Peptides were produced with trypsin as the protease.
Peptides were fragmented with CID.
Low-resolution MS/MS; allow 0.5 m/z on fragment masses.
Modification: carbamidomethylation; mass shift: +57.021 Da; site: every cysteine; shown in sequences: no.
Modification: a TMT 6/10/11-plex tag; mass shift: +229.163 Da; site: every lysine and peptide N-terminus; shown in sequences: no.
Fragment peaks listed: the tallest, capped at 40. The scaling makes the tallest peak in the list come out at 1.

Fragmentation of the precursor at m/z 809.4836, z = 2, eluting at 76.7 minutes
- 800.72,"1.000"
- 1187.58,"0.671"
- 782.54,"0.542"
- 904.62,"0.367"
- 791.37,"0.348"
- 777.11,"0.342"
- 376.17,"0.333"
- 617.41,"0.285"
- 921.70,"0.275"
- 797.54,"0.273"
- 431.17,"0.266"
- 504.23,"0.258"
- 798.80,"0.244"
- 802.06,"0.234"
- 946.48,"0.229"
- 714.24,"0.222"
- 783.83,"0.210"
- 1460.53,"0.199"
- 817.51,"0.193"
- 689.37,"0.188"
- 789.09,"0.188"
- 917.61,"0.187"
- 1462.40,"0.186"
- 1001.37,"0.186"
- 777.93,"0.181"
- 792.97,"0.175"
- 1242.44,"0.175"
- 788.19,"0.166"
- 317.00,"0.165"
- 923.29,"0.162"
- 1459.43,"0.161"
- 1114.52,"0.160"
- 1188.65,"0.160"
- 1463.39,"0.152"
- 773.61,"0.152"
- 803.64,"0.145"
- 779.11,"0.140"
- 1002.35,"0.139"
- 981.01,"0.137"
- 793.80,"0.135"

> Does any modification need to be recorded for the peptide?
No modifications to list.

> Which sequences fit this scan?
* SNPSVSSLLQK 99%

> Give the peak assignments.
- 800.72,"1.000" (p-18^2+)
- 1187.58,"0.671" (y9)
- 782.54,"0.542" (none)
- 904.62,"0.367" (y6)
- 791.37,"0.348" (none)
- 777.11,"0.342" (none)
- 376.17,"0.333" (y1)
- 617.41,"0.285" (y3)
- 921.70,"0.275" (none)
- 797.54,"0.273" (none)
- 431.17,"0.266" (b2)
- 504.23,"0.258" (y2)
- 798.80,"0.244" (none)
- 802.06,"0.234" (none)
- 946.48,"0.229" (none)
- 714.24,"0.222" (b5)
- 783.83,"0.210" (none)
- 1460.53,"0.199" (none)
- 817.51,"0.193" (y5)
- 689.37,"0.188" (none)
- 789.09,"0.188" (none)
- 917.61,"0.187" (none)
- 1462.40,"0.186" (none)
- 1001.37,"0.186" (b8)
- 777.93,"0.181" (none)
- 792.97,"0.175" (none)
- 1242.44,"0.175" (b10)
- 788.19,"0.166" (none)
- 317.00,"0.165" (b1)
- 923.29,"0.162" (none)
- 1459.43,"0.161" (none)
- 1114.52,"0.160" (b9)
- 1188.65,"0.160" (y9 isotope)
- 1463.39,"0.152" (none)
- 773.61,"0.152" (none)
- 803.64,"0.145" (none)
- 779.11,"0.140" (none)
- 1002.35,"0.139" (b8 isotope)
- 981.01,"0.137" (none)
- 793.80,"0.135" (none)

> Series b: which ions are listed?
b1, b2, b5, b8, b9 and b10.